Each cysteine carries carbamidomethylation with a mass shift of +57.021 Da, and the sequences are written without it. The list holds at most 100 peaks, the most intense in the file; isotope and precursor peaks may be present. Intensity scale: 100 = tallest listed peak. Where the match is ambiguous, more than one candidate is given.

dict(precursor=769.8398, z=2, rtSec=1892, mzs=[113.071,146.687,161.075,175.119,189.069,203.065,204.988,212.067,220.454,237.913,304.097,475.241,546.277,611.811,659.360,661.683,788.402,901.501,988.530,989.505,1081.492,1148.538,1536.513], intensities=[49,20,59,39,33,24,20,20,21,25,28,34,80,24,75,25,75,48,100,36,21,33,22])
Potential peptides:
  GMDSCSLEIANWR (almost certain)
Precursor mass error: -0.2 ppm
Share of listed intensity explained: 69%
Protein: Kinesin-like protein KIF22 (KIF22, Q14807)
Organism: Homo sapiens
Order not shown by the fragments: G1-M2, N11-W12
Labelled peaks: 161.075 is a2 | 175.119 is y1 | 189.069 is b2 | 203.065 is internal DS | 304.097 is b3 | 475.241 is y3 | 546.277 is y4 | 659.360 is y5 | 788.402 is y6 | 901.501 is y7 | 988.530 is y8 | 1148.538 is y9

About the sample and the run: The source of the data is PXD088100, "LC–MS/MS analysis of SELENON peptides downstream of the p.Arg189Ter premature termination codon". Sample from Homo sapiens. The sample: strain: HEK293; material: cultured cells; genotype: expressing wild-type SELENON (FLAG-tagged); treatment: sodium selenite; dose: 1 µM; extract: whole-cell lysate, gel-separated. Digestion protease: trypsin. Recorded with HCD fragmentation (instrument: Q Exactive).